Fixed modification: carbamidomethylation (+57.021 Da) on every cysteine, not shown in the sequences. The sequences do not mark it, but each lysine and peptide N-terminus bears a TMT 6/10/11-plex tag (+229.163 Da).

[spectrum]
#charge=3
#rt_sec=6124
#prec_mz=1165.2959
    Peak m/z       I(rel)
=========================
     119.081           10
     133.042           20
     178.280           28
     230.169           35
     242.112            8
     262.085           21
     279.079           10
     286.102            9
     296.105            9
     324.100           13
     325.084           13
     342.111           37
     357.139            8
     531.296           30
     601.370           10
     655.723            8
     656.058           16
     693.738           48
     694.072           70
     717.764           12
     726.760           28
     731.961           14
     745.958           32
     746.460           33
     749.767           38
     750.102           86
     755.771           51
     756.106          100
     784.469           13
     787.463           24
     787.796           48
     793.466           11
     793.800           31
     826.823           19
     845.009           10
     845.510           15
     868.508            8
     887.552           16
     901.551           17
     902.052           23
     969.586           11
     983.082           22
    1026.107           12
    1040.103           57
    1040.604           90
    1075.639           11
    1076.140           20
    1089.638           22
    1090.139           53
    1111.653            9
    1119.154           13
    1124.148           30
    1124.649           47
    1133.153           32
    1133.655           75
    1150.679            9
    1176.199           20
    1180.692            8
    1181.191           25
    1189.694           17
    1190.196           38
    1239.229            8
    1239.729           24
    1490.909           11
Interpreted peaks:
| m/z | ion |
|---|---|
| 133.042 | Imm-C(cam) |
| 230.169 | tag ion |
| 324.100 | y2-H2O+ |
| 342.111 | y2+ |
| 531.296 | b3+ |
| 745.958 | b8++ |
| 746.460 | b8++ M+1 |
| 845.009 | b10++ |
| 845.510 | b10++ M+1 |
| 901.551 | b11++ |
| 902.052 | b11++ M+1 |
| 983.082 | b12++ |
| 1040.103 | b13++ |
| 1040.604 | b13++ M+1 |
| 1089.638 | b14++ |
| 1090.139 | b14++ M+1 |
| 1124.148 | b15-H2O++ |
| 1124.649 | b15-NH3++ |
| 1133.153 | b15++ |
| 1133.655 | b7+ |
| 1180.692 | b16-H2O++ |
| 1181.191 | b16-NH3++ |
| 1189.694 | b16++ |
| 1190.196 | b16++ M+1 |
| 1239.229 | b17++ |
| 1239.729 | b17++ M+1 |
| 1490.909 | b8+ |
Likeliest peptide: SVDKSTGKPTLYNVSLVLSDTASTCY (highly likely)
Error: +0.8 ppm | Cleavages seen: 12 of 25 | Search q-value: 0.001 | Source protein: Ig-like domain-containing protein (A0A8P0TLC0) | Position in protein: 101-126 | Residues whose order the peaks leave open: S1-D3, K4-G7, P9-T10, L18-T24, C25-Y26

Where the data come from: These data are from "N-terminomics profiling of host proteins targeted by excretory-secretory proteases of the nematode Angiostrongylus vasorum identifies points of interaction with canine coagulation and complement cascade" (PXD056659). Organisms in this study: Canis lupus familiaris and Angiostrongylus vasorum. Experimental condition: material: plasma (citrate); health: healthy; tmt channels: Angiostrongylus vasorum ESP-treated and PBS control, 5 dogs each; extract: post-polymer N-terminal peptides (TAILS). For digestion, trypsin was used. Instrument and fragmentation method: Orbitrap Fusion Lumos, HCD.